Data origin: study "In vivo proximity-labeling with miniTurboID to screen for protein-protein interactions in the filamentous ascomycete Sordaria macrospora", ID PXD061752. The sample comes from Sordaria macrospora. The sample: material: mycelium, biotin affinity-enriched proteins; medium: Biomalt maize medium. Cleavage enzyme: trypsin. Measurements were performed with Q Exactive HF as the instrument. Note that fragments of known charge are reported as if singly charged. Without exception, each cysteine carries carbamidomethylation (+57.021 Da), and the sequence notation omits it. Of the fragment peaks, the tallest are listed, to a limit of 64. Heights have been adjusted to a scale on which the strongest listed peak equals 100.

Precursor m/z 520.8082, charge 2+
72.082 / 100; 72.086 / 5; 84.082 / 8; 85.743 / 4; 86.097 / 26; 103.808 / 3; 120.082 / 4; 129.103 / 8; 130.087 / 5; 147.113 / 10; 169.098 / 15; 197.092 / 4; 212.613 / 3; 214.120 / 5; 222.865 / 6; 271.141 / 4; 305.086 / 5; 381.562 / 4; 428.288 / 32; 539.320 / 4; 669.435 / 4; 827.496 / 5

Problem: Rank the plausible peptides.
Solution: VNGTLQPAIK
Confidence in the match: secure, 99%

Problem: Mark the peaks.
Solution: [(147.113, "y(1)"), (428.288, "y(4)"), (669.435, "y(6)"), (827.496, "y(8)"), (214.120, "b(2)"), (271.141, "b(3)"), (129.103, "y(1)-H2O"), (130.087, "y(1)-NH3"), (539.320, "y(5)-NH3"), (197.092, "b(2)-NH3"), (169.098, "internal PA"), (72.082, "Imm-V"), (84.082, "Imm-K-NH3"), (86.097, "Imm-L/I")]

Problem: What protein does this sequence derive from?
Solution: LDB19 N-terminal domain-containing protein (SMACR_07873, A0A8S8ZGZ6), residues 270 to 279.

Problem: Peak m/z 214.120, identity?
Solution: The peak at m/z 214.120 belongs to b(2), i.e. the first 2 residues (VN), charge 1+.

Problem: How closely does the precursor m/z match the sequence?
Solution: m/z (calc) = 520.8086; error = -0.7 ppm.

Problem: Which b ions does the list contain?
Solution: b2 and b3.